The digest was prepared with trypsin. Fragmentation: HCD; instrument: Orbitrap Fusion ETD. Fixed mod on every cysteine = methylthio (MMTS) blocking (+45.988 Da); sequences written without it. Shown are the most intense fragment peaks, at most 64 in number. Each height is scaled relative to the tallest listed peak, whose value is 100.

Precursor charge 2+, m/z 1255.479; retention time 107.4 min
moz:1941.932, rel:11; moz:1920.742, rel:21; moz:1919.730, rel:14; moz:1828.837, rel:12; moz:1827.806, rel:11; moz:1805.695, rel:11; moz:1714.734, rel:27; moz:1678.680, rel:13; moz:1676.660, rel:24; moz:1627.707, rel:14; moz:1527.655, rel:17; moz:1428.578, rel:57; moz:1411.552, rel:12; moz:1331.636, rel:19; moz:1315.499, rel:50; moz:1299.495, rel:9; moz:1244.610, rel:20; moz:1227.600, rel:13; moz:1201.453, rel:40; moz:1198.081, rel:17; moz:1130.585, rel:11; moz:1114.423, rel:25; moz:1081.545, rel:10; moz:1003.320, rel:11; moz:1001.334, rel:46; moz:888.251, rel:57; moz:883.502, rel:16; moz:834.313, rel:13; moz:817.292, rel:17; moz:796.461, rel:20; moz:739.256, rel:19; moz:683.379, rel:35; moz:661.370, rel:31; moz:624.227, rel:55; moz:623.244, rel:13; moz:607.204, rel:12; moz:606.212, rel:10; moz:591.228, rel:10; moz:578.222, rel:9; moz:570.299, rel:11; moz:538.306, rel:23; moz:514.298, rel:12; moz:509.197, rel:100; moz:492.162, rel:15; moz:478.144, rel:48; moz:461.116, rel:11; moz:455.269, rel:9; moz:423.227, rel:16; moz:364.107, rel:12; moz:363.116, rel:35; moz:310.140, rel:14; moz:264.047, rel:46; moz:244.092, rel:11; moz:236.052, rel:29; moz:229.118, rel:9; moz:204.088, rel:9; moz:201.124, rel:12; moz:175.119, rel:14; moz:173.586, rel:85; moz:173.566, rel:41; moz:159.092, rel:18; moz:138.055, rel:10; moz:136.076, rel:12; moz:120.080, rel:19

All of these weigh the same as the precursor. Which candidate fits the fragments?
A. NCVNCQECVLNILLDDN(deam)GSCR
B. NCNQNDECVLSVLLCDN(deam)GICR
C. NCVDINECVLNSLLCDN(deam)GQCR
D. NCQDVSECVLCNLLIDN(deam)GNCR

Pick C, NCVDINECVLNSLLCDN(deam)GQCR.

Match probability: 98%
Assignments:
y4	509.20
y7	888.25
y12	1428.58
y5	624.23
y11	1315.50
b4	478.14
y8	1001.33
b2	264.05
y10	1201.45
b3	363.12
a2	236.05
y9	1114.42
y14	1676.66
y16 iso1	1920.74
y6	739.26
y13	1527.66
b7-NH3	817.29
NECV internal	492.16
y16	1919.73
y1	175.12
b7	834.31
SL internal	201.12
y12-NH3	1411.55
y5-NH3	607.20
NE internal	244.09
y15	1805.70
b4-NH3	461.12
b5	591.23
DI internal	229.12